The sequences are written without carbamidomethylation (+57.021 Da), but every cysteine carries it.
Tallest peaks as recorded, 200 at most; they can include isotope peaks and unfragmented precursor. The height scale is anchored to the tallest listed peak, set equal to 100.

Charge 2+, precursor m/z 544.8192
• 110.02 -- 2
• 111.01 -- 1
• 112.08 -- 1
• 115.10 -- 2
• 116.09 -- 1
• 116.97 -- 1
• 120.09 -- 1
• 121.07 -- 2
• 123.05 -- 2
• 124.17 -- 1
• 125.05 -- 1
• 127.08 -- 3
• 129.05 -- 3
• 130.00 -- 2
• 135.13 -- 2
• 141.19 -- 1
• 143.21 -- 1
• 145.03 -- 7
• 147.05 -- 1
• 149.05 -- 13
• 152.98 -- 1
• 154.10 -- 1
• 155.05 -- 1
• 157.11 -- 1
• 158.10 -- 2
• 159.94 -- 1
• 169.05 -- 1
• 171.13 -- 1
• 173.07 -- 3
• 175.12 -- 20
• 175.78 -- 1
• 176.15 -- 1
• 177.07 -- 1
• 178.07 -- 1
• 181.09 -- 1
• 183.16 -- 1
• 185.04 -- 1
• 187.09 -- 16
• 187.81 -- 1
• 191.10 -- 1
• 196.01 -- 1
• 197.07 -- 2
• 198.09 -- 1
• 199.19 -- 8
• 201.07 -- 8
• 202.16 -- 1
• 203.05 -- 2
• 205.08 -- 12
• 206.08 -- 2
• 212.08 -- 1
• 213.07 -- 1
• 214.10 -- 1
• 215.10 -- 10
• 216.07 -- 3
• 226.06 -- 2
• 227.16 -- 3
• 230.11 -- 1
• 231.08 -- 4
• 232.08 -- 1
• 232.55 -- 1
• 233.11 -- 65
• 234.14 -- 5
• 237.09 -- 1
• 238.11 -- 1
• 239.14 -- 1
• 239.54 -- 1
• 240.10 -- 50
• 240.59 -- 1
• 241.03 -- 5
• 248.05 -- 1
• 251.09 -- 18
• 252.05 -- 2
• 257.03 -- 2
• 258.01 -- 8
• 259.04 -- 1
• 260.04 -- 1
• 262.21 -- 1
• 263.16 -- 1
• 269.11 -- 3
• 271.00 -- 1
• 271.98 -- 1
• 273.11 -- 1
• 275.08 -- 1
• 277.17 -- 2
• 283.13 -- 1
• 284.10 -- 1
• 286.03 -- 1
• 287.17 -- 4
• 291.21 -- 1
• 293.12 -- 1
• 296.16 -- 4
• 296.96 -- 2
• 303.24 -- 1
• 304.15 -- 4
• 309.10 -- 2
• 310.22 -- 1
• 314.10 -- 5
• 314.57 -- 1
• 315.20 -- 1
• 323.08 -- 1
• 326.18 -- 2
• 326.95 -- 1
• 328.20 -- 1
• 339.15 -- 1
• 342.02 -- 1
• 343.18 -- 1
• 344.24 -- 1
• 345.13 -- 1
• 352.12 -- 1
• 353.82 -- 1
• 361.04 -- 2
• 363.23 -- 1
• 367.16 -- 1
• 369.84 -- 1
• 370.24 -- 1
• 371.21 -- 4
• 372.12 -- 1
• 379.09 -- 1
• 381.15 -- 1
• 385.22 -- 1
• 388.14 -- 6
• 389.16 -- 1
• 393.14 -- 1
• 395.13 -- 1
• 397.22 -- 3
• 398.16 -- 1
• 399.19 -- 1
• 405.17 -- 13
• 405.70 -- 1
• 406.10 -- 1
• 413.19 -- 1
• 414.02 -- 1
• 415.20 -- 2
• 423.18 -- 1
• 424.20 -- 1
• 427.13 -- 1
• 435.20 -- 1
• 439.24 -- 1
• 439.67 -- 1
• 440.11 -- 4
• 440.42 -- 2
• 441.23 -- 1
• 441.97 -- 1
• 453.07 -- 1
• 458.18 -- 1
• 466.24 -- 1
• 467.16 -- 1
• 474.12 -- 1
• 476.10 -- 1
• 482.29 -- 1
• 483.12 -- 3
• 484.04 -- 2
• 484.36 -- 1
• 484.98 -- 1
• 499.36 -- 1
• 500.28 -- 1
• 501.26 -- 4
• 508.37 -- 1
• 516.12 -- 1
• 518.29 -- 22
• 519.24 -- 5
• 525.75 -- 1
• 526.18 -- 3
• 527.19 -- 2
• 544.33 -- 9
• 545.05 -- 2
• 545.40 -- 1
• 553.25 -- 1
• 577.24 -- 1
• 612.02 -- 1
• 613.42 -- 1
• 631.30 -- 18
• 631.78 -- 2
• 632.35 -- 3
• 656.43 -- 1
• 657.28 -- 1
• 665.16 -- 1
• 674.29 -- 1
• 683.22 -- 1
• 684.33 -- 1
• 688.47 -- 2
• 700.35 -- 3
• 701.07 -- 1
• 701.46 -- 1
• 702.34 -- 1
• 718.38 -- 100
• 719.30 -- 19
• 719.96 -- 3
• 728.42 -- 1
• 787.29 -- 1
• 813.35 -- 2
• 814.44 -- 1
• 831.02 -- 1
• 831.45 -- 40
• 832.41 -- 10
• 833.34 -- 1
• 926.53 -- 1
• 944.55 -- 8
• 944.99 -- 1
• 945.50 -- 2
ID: (carb)-TLISILTER (prob. 90%)
PTMs: carbamylation on the N-terminus; Mass error: +0.1 ppm; Intensity explained: 48%; Cleavages seen: 8 of 8; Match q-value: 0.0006; Observed mass: 1087.624 Da
Labelled peaks: 145.03: b1, 175.12: y1, 240.10: b2-H2O, 258.01: b2, 287.17: y2-NH3, 304.15: y2, 371.21: b3, 372.12: b3+i, 388.14: y3-NH3, 389.16: y3-NH3+i, 405.17: y3, 501.26: y4-NH3, 518.29: y4, 519.24: y4+i, 631.30: y5, 700.35: y6-H2O, 718.38: y6, 719.30: y6+i, 831.45: y7, 832.41: y7+i, 944.55: y8

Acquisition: The peptides result from digestion with trypsin. Dissociation method: HCD. Fragment masses are of low resolution, good to about 0.5 m/z.